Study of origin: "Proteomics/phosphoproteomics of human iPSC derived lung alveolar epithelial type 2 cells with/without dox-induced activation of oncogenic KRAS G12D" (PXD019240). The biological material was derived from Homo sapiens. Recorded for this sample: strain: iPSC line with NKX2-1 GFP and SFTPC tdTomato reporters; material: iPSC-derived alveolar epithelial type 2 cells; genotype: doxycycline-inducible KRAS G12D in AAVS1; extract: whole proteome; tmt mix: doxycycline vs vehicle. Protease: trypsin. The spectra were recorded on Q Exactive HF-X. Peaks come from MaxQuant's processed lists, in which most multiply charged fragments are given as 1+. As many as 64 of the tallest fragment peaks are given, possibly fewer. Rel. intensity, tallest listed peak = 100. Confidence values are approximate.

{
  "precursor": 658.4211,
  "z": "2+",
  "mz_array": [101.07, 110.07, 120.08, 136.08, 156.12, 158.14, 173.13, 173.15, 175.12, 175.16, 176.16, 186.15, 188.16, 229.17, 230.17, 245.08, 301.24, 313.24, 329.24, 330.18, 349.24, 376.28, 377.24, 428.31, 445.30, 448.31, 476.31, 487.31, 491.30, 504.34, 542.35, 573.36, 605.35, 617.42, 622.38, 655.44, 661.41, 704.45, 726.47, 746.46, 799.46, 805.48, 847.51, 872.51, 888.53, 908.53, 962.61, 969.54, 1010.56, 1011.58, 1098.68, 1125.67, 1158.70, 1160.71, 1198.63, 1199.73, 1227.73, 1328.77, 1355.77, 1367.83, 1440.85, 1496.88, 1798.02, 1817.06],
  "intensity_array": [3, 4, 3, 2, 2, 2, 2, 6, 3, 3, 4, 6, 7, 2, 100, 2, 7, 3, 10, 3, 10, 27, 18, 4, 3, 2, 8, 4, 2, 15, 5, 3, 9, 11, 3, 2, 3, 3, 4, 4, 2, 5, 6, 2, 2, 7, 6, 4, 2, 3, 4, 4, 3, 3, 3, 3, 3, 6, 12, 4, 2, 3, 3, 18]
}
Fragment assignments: {"376.28": "y1 +K(+229.16)", "491.30": "y2 +D", "661.41": "y4 +AV", "888.53": "y6 +NL", "329.24": "b1 +(+229.16)-V", "428.31": "b2 +V", "542.35": "b3 +N", "655.44": "b4 +L", "726.47": "b5 +A", "301.24": "a1", "230.17": "intact tag"}
Candidate sequences:
#1 (+229.16)-VVNLAVDK(+229.16) (0.99)
Modifications: a TMT 6/10/11-plex tag on the N-terminus and a TMT 6/10/11-plex tag on K8; Monoisotopic mass: 1314.8277 Da; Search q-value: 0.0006; Protein: WD repeat-containing protein 3 (WDR3, Q9UNX4); Residues: 282-289; Neutral mass: 1314.828 Da; Residues the ladder does not order: none